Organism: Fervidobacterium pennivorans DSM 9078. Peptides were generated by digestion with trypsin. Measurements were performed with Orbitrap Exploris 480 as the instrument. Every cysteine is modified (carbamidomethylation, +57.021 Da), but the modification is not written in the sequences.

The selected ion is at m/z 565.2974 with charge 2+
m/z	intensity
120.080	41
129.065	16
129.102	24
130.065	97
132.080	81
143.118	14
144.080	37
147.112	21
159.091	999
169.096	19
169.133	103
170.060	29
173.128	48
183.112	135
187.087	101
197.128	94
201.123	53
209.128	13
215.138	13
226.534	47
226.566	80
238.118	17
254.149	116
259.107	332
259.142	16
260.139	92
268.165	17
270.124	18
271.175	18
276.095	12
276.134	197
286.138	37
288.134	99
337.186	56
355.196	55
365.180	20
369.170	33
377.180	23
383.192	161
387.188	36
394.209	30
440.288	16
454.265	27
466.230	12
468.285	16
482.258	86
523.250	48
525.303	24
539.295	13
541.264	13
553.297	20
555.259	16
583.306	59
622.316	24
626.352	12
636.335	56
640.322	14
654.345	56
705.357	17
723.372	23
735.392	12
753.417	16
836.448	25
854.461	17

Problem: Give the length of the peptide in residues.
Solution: 11 residues.

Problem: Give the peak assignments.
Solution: 159.091: Imm-W; 276.134: y2; 383.192: internal PVGE; 183.112: b2-H2O; 254.149: b3-H2O; 169.133: internal PV-CO; 288.134: internal TW; 197.128: internal PV; 260.139: internal TW-CO; 482.258: internal PVGEV; 583.306: internal PVGEVT; 654.345: b7; 636.335: b7-H2O; 355.196: internal SAPV; 201.123: b2; 173.128: a2; 286.138: internal VGE; 387.188: internal GEVT; 836.448: b9-H2O; 525.303: b6; 377.180: y3; 169.096: internal AP; 270.124: internal TW-H2O; 854.461: b9; 268.165: internal APV; 468.285: b5; 753.417: b8; 440.288: a5; 626.352: a7

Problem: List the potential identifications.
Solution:
1. LSAPVGEVTWA (secure, 99%)

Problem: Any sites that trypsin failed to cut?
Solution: None were missed.

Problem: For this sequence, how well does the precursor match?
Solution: The calculated m/z comes out at 565.2980, for an error of -1.1 ppm.

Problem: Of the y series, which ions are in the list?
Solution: y2 and y3.

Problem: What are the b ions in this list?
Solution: b2, b5, b6, b7, b8 and b9.